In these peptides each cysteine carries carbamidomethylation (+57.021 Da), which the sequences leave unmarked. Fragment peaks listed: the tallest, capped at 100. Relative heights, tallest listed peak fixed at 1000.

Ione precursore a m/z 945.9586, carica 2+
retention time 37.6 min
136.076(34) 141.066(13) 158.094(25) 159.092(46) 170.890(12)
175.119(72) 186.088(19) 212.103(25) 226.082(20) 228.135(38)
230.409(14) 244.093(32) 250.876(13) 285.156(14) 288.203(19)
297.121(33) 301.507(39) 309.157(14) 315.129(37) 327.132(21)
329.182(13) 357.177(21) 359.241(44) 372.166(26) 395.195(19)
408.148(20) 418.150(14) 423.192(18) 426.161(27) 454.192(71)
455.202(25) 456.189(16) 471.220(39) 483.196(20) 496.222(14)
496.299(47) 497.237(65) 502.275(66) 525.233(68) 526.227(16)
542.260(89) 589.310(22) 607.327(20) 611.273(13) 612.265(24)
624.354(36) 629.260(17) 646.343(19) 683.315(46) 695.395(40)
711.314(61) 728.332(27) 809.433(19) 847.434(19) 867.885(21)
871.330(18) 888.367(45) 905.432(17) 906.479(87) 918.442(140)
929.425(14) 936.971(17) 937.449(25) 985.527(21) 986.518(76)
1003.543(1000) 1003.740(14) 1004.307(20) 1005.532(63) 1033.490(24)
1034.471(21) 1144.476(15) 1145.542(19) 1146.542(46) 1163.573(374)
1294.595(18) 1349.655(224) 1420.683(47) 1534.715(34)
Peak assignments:
  175.119 y1 +R
  288.203 y2 +L
  359.241 y3 +A
  496.299 y4 +H
  624.354 y5 +Q
  695.395 y6 +A
  809.433 y7 +N
  1003.543 y9 +PP
  502.275 y9^2
  1163.573 y10 +C
  1349.655 y11 +W
  1420.683 y12 +A
  228.135 b3 +AGV
  357.177 b4 +E
  471.220 b5 +N
  542.260 b6 +A
  728.332 b7 +W
  888.367 b8 +C
  158.094 y1-17
  607.327 y5-17
  986.518 y9-17
  1146.542 y10-17
  454.192 b5-17
  525.233 b6-17
  711.314 b7-17
  329.182 a4
  937.449 precursor-17^2
  186.088 int NA
  212.103 int PN
  226.082 int EN-18
  244.093 int EN
  297.121 int ENA-18
  309.157 int PPN
  315.129 int ENA
  372.166 int NAW
  159.092 imm W
Top hit: AGVENAWCPPNAQHALR
Posterior probability: 0.99
Chemical formula: C81H123N27O24S
Monoisotopic mass: 1889.8955 Da
Precursor error: +3.8 ppm
Matched intensity: 72%
Bonds covered: 13 of 16
From protein: NAD(P)/FAD-dependent oxidoreductase (OGH68_14210, A0ABY6I8F8)
Stretches of unproven order: A1-V3

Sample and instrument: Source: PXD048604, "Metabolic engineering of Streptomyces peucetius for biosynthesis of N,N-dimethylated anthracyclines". Source organism: Streptomyces peucetius subsp. caesius. Proteins were proteolysed with trypsin. These are HCD spectra acquired on Q Exactive HF.